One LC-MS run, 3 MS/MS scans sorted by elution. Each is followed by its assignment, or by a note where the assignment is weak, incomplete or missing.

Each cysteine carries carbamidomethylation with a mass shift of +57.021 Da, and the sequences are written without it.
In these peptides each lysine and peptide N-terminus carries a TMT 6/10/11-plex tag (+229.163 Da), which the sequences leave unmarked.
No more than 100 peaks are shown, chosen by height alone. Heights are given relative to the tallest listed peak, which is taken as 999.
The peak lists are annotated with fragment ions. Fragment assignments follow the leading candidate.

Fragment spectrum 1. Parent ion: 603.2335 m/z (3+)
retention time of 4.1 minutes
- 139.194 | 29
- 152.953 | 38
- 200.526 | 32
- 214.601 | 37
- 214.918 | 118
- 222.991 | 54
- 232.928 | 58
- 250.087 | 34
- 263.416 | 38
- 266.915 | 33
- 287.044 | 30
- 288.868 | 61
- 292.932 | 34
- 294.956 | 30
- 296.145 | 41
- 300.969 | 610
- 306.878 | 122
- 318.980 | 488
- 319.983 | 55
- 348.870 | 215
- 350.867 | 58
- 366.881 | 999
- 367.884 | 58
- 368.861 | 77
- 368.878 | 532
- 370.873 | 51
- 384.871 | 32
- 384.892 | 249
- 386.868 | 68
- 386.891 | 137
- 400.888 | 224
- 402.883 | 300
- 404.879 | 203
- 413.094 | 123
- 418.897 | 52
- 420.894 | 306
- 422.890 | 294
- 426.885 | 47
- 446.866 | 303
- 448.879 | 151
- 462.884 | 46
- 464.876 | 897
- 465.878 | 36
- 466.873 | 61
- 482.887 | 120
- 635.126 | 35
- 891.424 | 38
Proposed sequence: no peptide assigned
Measured neutral mass: 1806.679 Da

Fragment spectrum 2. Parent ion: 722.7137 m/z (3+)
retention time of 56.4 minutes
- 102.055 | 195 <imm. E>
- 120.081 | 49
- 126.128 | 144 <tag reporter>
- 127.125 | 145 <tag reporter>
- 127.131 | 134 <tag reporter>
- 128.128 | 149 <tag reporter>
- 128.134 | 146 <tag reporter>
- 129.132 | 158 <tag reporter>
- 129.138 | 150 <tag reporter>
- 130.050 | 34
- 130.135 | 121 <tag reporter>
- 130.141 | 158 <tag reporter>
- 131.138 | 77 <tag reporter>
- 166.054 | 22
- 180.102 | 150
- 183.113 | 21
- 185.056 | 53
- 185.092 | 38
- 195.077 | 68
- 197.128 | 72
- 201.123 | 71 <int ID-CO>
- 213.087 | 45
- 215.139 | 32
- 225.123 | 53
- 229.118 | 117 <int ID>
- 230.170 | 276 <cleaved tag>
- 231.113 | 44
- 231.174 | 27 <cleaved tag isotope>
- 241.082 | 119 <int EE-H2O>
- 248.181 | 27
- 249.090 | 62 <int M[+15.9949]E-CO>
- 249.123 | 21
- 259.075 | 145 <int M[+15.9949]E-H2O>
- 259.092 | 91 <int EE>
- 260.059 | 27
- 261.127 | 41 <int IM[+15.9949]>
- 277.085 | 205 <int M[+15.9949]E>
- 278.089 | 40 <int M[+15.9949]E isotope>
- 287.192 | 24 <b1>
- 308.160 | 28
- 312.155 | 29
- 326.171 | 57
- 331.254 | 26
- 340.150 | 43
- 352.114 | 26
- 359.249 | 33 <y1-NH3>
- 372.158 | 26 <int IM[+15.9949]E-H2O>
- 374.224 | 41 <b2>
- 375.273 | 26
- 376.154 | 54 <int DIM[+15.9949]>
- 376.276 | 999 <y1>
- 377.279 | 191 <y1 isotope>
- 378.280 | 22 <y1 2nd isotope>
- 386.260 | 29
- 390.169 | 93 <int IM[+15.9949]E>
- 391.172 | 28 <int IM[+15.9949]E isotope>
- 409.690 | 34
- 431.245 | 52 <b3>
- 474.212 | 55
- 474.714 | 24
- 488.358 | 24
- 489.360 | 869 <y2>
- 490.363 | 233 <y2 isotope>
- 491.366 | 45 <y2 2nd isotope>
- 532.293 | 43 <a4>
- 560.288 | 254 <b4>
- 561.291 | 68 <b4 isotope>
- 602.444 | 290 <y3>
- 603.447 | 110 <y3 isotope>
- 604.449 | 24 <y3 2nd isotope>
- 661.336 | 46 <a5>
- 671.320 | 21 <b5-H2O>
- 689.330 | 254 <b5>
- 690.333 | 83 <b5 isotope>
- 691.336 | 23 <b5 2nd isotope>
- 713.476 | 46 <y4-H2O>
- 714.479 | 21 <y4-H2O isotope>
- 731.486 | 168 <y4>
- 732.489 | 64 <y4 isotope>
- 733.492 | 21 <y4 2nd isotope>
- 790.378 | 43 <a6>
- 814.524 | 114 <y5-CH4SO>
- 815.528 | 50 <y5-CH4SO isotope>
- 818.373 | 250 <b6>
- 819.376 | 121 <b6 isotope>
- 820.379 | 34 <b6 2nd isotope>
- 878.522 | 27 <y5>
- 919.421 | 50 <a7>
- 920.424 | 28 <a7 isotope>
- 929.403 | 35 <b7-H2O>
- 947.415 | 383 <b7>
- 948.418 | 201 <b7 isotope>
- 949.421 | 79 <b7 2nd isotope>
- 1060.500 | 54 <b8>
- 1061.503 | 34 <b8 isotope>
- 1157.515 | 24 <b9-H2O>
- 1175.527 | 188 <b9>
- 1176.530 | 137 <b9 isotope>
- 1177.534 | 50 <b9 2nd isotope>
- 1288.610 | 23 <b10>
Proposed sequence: GSGEEEEIDIM[+15.9949]ELLK
Estimated confidence: 99%
Modified residues: oxidation on M11
Chemical formula: C87[13C]8H158N18[15N]2O34S
From protein: Titin (Ttn, A2ASS6)
Measured neutral mass: 2165.119 Da

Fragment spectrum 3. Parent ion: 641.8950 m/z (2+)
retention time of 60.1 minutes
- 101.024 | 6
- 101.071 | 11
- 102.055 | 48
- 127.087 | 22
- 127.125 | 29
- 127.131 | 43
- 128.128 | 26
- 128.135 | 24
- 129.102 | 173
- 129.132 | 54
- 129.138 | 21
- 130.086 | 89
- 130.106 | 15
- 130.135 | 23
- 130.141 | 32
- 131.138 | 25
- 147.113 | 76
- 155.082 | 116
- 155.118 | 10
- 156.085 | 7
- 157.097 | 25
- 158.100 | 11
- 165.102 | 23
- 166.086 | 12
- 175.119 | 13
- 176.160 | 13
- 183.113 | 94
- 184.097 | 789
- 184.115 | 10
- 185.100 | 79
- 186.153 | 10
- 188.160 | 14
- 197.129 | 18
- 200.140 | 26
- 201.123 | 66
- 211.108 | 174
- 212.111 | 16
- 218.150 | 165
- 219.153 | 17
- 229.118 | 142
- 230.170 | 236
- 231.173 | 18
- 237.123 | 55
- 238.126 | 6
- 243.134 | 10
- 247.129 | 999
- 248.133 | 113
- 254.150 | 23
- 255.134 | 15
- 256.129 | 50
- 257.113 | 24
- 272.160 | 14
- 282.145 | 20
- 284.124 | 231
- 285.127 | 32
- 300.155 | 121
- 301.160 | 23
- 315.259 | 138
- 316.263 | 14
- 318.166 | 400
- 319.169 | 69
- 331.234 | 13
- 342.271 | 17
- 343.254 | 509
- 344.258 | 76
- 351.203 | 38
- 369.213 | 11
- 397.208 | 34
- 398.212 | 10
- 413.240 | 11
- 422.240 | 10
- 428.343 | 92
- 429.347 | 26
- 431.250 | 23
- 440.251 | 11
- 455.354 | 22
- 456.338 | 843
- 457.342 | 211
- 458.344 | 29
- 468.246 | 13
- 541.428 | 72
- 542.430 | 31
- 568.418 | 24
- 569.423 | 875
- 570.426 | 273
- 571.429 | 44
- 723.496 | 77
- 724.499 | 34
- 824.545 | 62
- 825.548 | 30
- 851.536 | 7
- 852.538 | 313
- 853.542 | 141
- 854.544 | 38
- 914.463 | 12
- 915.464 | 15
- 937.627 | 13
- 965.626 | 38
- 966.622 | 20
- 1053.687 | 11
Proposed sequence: unknown
Measured neutral mass: 1281.775 Da

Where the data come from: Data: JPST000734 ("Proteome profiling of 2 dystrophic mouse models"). The sample material stems from Mus musculus. Muscle cryosections lysed in SDS, filter-aided digestion with trypsin, TMT10plex labelling, IPG-IEF pH 3.7-4.9 peptide fractionation; nanoLC C18 with DMSO/formic acid gradient, Q Exactive data-dependent top-5 HCD. The sample: strain: C57BL/6 background; material: tibialis anterior muscle; health: mixed: healthy and Duchenne muscular dystrophy models; multiplexed genotypes: wild type, mdx, mdx52 (3 mice each); fraction: IEF fraction 08. Cleavage enzyme: trypsin. Setup: Q Exactive, HCD.